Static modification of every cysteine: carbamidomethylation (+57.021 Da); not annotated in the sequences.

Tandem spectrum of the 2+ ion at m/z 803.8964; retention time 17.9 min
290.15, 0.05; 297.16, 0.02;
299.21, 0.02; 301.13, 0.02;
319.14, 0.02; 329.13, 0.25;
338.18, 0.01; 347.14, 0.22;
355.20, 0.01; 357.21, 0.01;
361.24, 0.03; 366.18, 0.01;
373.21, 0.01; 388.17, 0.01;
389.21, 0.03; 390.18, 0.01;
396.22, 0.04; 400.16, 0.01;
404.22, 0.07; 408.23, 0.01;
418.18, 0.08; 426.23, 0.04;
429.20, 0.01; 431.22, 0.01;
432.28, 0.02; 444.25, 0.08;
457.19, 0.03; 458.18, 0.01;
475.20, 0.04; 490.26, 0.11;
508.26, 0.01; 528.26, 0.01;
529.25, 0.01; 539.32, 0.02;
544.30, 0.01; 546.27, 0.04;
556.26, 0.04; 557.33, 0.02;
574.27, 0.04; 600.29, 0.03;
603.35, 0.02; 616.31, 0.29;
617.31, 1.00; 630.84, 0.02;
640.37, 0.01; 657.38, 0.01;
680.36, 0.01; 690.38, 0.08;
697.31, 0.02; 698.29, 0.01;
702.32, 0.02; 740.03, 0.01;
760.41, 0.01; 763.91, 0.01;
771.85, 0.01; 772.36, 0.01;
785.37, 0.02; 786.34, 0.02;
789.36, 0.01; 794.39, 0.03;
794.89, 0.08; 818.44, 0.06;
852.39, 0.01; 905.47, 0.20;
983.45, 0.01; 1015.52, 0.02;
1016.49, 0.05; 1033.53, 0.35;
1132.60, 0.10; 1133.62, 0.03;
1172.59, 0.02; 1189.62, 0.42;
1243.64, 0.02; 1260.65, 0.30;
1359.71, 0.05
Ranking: {"CSVAGVQSQSITVDR": "99%"}
Modifications: only the fixed ones | Theoretical neutral mass: 1605.7781 Da | Precursor error: +0.1 ppm | Intensity explained: 58% | Bonds covered: 12 of 14 | Neutral mass: 1605.778 Da | Residues whose order the peaks leave open: C1-S2, D14-R15
Fragment annotation: 290.15 = y2 | 319.14 = a3 | 329.13 = b3-18 | 347.14 = b3 | 389.21 = y3 | 390.18 = a4 | 400.16 = b4-18 | 418.18 = b4 | 457.19 = b5-18 | 475.20 = b5 | 490.26 = y4 | 508.26 = y9-18^2 | 546.27 = a6 | 556.26 = b6-18 | 574.27 = b6 | 603.35 = y5 | 630.84 = y12^2 | 680.36 = y13^2 | 690.38 = y6 | 702.32 = b7 | 789.36 = b8 | 794.89 = prec-18^2 | 818.44 = y7 | 905.47 = y8 | 1015.52 = y9-18 | 1016.49 = y9-17 | 1033.53 = y9 | 1132.60 = y10 | 1172.59 = y11-17 | 1189.62 = y11 | 1243.64 = y12-17 | 1260.65 = y12 | 1359.71 = y13

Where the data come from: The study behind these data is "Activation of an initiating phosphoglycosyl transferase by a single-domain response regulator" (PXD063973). The sample originates from Myxococcus xanthus DK 1622. The protease here was trypsin. The spectra come from Orbitrap Exploris 480, and fragmentation was by HCD.